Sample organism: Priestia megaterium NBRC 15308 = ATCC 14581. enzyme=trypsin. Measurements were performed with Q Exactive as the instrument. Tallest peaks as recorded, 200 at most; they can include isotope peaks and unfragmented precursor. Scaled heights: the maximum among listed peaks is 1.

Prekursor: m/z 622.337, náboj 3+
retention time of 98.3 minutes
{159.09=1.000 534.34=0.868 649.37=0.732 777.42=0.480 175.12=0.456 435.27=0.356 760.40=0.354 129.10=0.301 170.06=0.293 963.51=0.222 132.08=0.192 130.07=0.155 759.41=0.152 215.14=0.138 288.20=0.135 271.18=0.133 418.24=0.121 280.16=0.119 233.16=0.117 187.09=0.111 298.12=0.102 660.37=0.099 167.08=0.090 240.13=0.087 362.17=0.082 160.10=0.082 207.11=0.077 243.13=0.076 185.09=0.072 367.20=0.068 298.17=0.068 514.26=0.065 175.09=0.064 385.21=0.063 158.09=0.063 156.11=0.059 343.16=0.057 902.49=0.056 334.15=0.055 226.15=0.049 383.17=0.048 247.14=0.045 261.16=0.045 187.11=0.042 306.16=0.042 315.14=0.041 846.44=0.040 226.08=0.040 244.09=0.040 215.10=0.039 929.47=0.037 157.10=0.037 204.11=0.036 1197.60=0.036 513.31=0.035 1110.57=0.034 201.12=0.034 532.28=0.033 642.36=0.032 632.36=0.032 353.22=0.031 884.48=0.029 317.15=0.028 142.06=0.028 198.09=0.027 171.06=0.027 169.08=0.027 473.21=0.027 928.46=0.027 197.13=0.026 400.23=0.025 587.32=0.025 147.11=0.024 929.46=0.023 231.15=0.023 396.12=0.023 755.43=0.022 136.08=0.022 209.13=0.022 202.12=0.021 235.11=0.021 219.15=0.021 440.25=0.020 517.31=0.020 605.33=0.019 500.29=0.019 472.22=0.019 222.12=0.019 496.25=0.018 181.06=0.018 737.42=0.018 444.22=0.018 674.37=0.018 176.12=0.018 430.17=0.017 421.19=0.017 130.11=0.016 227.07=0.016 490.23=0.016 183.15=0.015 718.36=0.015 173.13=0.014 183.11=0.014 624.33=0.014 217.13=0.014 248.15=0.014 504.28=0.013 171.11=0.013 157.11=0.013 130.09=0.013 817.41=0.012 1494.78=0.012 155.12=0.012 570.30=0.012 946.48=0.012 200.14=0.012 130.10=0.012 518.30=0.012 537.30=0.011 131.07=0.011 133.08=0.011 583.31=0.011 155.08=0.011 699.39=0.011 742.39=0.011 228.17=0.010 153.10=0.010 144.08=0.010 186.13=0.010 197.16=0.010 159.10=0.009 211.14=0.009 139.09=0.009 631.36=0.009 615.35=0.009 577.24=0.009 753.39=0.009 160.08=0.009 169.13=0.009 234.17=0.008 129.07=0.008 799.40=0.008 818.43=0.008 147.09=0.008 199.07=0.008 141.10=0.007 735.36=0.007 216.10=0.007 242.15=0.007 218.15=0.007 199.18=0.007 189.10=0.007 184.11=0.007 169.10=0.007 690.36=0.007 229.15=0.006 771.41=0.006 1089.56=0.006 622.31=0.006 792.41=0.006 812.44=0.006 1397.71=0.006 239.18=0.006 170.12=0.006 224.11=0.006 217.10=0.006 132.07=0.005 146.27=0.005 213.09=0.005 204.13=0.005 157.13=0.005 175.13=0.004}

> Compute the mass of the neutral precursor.
A neutral mass of 1863.989 Da follows from (m/z − 1.00728) × 3.

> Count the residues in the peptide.
15 residues long.

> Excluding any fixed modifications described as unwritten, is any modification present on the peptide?
No reportable modification.

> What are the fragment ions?
175.12 is y1 +R; 288.20 is y2 +I; 435.27 is y3 +F; 534.34 is y4 +V; 649.37 is y5 +D; 777.42 is y6 +Q; 963.51 is y7 +W; 1110.57 is y8 +F; 1197.60 is y9 +S; 1397.71 is y11 +SL; 1494.78 is y12 +P; 243.13 is b2 +IE; 755.43 is b7; 902.49 is b8 +F; 157.11 is y1-H2O; 158.09 is y1-NH3; 271.18 is y2-NH3; 418.24 is y3-NH3; 517.31 is y4-NH3; 631.36 is y5-H2O; 759.41 is y6-H2O; 760.40 is y6-NH3; 946.48 is y7-NH3; 690.36 is y11-H2O++; 353.22 is b3-H2O; 537.30 is b5-H2O; 737.42 is b7-H2O; 884.48 is b8-H2O; 215.14 is a2; 157.10 is internal PS-CO; 167.08 is internal PS-H2O; 173.13 is internal SL-CO; 183.11 is internal SL-H2O; 185.09 is internal PS; 187.11 is internal DV-CO; 201.12 is internal SL; 207.11 is internal SF-CO; 215.10 is internal DV; 216.10 is internal QD-CO; 217.10 is internal SF-H2O; 219.15 is internal VF-CO; 226.15 is internal KP; 233.16 is internal FI-CO; 235.11 is internal SF; 244.09 is internal QD; 247.14 is internal VF; 261.16 is internal FI; 306.16 is internal FW-CO; 315.14 is internal WQ; 334.15 is internal FW; 343.16 is internal QDV; 362.17 is internal DVF; 385.21 is internal PSLS; 421.19 is internal SFW; 430.17 is internal WQD; 490.23 is internal QDVF; 532.28 is internal PSLSF; 577.24 is internal FWQD; 718.36 is internal PSLSFW; 159.09 is W immonium; 160.10 is W immonium isotope; 176.12 is y1 isotope; 234.17 is internal FI-CO isotope; 248.15 is internal VF isotope

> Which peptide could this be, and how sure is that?
1. IEKPSLSFWQDVFIR (99%)

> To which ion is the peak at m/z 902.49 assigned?
m/z 902.49 represents b8, namely the first 8 residues (IEKPSLSF), charge 1+.

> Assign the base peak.
The annotation at m/z 159.09 is W immonium, which stands for the immonium ion of tryptophan.

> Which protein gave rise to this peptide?
Binding--dependent transport system inner membrane component family protein (BG04_2998, A0A0B6AKS4), residues 25 to 39.

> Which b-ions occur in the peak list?
b2, b7 and b8.